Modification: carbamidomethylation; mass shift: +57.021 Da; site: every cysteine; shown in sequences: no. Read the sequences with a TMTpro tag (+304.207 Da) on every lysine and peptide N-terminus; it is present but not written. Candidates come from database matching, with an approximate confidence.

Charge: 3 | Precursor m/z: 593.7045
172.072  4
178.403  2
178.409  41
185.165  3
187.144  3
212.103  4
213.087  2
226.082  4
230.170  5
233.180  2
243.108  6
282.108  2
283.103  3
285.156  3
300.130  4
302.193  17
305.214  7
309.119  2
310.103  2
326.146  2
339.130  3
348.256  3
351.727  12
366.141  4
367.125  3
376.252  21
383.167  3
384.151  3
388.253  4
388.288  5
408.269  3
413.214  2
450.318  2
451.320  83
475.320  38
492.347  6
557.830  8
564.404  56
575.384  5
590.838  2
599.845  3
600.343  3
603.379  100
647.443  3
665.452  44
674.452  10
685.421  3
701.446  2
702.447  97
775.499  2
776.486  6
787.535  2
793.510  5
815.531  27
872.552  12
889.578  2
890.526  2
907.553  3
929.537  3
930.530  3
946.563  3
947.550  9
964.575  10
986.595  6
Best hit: AVQVIGNQTLK (prob. 99%)
Modifications: only the fixed ones
Formula: C67[13C]14H141N17[15N]4O22
Precursor mass error: +0.3 ppm
Bonds covered: 10 of 10
Neutral mass: 1778.092 Da
Ions assigned: 451.320 y1, 564.404 y2, 665.452 y3, 793.510 y4, 907.553 y5, 964.575 y6, 376.252 b1, 475.320 b2, 603.379 b3, 702.447 b4, 815.531 b5, 872.552 b6, 986.595 b7, 647.443 y3-18, 775.499 y4-18, 776.486 y4-17, 388.253 y4-18^2, 890.526 y5-17, 946.563 y6-18, 947.550 y6-17, 685.421 b4-17, 348.256 a1, 575.384 a3, 674.452 a4, 787.535 a5, 172.072 internal GN, 243.108 internal NQ, 285.156 internal IGN, 300.130 internal GNQ, 413.214 internal IGNQ, 305.214 tag ion

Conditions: In terms of species, the sample is from Homo sapiens. Sample details: strain: HCT116; material: cell lysate; extract: soluble fraction after 48-58 °C heat gradient; multiplexed treatments: water control, O-acetyl-ADP-ribose, ADP-ribose, nicotinamide, NAD, AMP (1 mM each). Digestion: trypsin. Precursors were fragmented using HCD; instrument: Orbitrap Fusion Lumos.